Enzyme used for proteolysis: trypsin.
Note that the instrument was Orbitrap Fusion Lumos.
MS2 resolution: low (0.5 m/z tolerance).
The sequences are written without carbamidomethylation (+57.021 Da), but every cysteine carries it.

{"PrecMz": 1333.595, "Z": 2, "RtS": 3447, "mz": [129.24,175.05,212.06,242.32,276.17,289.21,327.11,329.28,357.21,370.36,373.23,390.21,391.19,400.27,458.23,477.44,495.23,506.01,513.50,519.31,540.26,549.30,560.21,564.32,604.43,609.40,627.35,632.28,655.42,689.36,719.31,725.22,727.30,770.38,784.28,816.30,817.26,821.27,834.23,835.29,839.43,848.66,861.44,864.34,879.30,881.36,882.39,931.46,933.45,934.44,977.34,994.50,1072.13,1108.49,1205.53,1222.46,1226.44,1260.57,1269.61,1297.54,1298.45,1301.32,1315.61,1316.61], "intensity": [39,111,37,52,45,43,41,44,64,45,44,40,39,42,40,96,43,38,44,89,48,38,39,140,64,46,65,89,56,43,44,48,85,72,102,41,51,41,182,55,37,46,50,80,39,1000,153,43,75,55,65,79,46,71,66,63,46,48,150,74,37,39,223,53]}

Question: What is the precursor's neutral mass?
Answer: Applying (m/z − 1.00728) × 2 yields 2665.175 Da.

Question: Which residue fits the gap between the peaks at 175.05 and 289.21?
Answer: Delta = 114.16; match: asparagine (N) (residue mass 114.04).

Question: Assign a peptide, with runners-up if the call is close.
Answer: {"M(ox)KDELSNSQTFM(ox)GGNIPGYSSTNR": "99%"}

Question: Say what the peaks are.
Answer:
- 175.05: y1
- 289.21: y2
- 390.21: y3
- 564.32: y5
- 727.30: y6
- 784.28: y7
- 881.36: y8
- 994.50: y9
- 1108.49: y10
- 1222.46: y12
- 276.17: b2
- 834.23: b7
- 1297.54: b11
- 977.34: y9-NH3
- 1205.53: y12-NH3
- 816.30: b7-H2O
- 817.26: b7-NH3
- 1269.61: a11
- 864.34: y8-NH3 or y16-H2O++
- 835.29: b7 13C
- 882.39: y8 13C
- 1298.45: b11 13C